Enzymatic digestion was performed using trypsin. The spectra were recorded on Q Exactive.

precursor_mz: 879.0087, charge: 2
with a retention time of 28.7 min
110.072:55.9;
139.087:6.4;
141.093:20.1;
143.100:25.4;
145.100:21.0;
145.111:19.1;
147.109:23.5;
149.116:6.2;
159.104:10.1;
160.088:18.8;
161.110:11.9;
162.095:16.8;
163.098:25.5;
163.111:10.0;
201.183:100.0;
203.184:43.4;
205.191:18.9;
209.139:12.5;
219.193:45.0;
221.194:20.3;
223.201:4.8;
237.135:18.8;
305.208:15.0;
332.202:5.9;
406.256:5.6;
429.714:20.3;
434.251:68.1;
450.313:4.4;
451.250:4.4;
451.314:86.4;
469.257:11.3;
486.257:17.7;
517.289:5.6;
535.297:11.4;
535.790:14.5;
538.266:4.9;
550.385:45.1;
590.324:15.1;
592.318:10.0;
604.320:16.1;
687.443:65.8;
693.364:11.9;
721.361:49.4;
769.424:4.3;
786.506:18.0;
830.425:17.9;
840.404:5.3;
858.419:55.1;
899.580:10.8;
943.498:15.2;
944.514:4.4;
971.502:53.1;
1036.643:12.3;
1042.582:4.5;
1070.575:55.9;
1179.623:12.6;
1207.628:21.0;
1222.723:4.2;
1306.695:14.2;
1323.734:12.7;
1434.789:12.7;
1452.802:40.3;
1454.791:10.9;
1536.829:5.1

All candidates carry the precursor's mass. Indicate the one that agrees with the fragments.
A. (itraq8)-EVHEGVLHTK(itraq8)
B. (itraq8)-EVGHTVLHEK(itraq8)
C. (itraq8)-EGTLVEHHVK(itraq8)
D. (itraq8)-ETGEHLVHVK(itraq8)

Result: D, (itraq8)-ETGEHLVHVK(itraq8). Totals of matched b and y ions: 3 for A, 3 for B, 10 for C and 20 for D.

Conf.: 99%
Annotation:
110.072,H immonium
209.139,int VH-CO
237.135,int VH
305.208,tag ion
406.256,a1
429.714,b5++
434.251,b1
451.314,y1
486.257,b6++
517.289,b2-H2O
535.297,b2
535.790,b7++
550.385,y2
592.318,b3
604.320,b8++
687.443,y3
693.364,a4
721.361,b4
786.506,y4
830.425,a5
840.404,b5-H2O
858.419,b5
899.580,y5
971.502,b6
1036.643,y6
1042.582,a7
1070.575,b7
1207.628,b8
1222.723,y8
1306.695,b9